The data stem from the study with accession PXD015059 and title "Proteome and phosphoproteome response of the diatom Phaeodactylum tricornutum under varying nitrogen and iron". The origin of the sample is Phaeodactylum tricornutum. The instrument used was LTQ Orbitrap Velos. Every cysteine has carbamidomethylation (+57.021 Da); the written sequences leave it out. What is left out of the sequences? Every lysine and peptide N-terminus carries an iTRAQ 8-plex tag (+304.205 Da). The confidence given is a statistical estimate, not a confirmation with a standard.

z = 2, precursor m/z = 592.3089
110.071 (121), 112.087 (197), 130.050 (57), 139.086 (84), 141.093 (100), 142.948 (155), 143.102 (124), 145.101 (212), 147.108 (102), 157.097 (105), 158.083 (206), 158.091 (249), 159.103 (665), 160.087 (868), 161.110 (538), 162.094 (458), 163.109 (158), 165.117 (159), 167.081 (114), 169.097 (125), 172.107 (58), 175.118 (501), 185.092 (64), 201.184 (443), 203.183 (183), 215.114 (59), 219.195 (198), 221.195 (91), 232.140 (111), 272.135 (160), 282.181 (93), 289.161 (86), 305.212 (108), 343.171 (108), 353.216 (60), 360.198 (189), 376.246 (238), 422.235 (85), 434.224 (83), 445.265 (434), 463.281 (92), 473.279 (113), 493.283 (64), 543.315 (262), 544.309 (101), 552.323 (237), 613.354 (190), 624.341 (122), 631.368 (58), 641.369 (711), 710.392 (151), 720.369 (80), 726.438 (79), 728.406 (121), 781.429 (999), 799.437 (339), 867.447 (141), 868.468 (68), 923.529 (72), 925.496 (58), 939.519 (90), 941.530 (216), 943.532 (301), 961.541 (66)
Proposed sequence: AS[Phospho]PALAGGR (secure, 99%)
Molecular formula: C40[13C]7H83N15[15N]O17P
Theoretical neutral mass: 1182.6065 Da
Observed mass: 1182.603 Da
Residues whose order the peaks leave open: none
Matched peaks: 641.369 y7 | 175.118 y1 | 445.265 b2-H3PO4 | 543.315 precursor-H3PO4++ | 158.091 y1-NH3 | 376.246 b1 | 112.087 imm R-NH3 | 613.354 b4-H3PO4 | 360.198 y4 | 272.135 y3-NH3 | 710.392 y8-H3PO4 | 624.341 y7-NH3 | 473.279 y5 | 232.140 y2 | 343.171 y4-NH3 | 305.212 cleaved tag | 544.309 y6 | 282.181 internal PAL | 289.161 y3 | 726.438 b5-H3PO4 | 353.216 internal PALA | 215.114 y2-NH3